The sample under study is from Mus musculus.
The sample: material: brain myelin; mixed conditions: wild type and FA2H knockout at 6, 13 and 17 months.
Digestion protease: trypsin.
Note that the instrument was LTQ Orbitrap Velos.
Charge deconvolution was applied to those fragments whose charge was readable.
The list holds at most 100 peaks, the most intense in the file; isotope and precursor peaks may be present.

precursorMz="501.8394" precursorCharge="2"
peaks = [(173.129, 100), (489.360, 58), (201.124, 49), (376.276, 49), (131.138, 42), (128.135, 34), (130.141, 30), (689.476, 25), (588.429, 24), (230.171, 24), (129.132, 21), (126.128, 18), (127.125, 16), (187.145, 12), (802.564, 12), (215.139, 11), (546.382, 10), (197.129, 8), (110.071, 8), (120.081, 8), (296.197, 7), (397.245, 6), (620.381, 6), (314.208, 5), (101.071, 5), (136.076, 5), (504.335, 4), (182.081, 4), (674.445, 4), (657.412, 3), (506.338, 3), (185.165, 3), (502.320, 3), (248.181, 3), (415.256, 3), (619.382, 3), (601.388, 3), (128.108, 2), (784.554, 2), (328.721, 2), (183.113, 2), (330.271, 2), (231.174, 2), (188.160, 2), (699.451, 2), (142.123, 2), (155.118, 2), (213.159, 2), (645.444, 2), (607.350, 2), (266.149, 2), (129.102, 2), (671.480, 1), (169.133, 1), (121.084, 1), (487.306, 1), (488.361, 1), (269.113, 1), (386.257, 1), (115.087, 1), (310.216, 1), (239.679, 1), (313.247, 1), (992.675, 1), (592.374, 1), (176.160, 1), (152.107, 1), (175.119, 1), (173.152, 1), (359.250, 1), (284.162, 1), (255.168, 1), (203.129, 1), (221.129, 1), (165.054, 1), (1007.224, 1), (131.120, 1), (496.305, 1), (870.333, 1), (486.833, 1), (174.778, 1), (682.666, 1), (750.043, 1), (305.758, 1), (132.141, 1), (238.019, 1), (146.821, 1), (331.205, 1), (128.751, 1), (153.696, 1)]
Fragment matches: 126.128 (reporter) | 127.125 (reporter) | 128.135 (reporter) | 129.132 (reporter) | 130.141 (reporter) | 131.138 (reporter) | 132.141 (reporter iso1) | 173.129 (a2) | 183.113 (b2-H2O) | 185.165 (internal-VL-CO) | 187.145 (internal-LT-CO) | 197.129 (internal-LT-H2O) | 201.124 (b2) | 213.159 (internal-VL) | 215.139 (internal-LT) | 230.171 (cleaved tag) | 231.174 (cleaved tag iso1) | 296.197 (b3-H2O) | 314.208 (b3) | 359.250 (y1-NH3) | 376.276 (y1) | 397.245 (b4-H2O) | 415.256 (b4) | 489.360 (y2) | 588.429 (y3) | 689.476 (y4) | 784.554 (y5-H2O) | 802.564 (y5)
Call: TVLTVIK[+229.1629] - 0.98
Formula: C44[13C]4H88N9[15N]O12; Precursor mass error: -4.5 ppm; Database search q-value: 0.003; Observed mass: 1001.664 Da